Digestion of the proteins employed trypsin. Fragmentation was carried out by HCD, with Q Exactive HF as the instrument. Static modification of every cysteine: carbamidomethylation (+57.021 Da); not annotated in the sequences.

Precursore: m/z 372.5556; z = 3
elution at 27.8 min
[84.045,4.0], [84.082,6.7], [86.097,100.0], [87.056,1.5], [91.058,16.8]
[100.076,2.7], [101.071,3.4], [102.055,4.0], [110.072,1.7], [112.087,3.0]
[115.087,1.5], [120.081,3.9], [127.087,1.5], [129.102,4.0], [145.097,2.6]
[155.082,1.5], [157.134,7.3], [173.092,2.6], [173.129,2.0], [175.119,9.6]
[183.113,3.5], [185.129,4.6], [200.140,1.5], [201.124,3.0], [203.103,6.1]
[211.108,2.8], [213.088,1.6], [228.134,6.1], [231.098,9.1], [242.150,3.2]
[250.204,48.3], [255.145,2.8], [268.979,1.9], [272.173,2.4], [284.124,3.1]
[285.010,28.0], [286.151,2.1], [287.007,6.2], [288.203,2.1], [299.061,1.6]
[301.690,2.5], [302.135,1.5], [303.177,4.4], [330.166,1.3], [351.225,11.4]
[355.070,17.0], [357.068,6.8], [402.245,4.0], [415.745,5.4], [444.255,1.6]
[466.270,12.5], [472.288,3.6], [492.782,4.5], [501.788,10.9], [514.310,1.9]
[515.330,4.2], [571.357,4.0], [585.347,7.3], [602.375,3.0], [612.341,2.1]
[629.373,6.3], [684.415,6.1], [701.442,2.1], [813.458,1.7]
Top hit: LATEVASRLR [0.99]
Mods: none | Formula: C47H86N16O15 | Calculated mass: 1114.6459 Da | Mass error: -0.8 ppm | Matched intensity: 52% | Precursor neutral mass: 1114.645 Da | Order not shown by the fragments: A6-R8
Marked peaks:
84.045	E-H2O immonium
86.097	L/I immonium
102.055	E immonium
112.087	R-NH3 immonium
145.097	internal AT-CO
155.082	internal AT-H2O
157.134	a2
173.092	internal AT
175.119	y1
185.129	b2
203.103	internal TE-CO
213.088	internal TE-H2O
231.098	internal TE
284.124	internal ATE-H2O
288.203	y2
301.690	y5++
302.135	internal ATE
330.166	internal TEV
351.225	y6++
415.745	y7++
466.270	y8++
492.782	y9-H2O++
501.788	y9++
514.310	y4-NH3
585.347	y5-NH3
602.375	y5
684.415	y6-NH3
701.442	y6
813.458	y7-NH3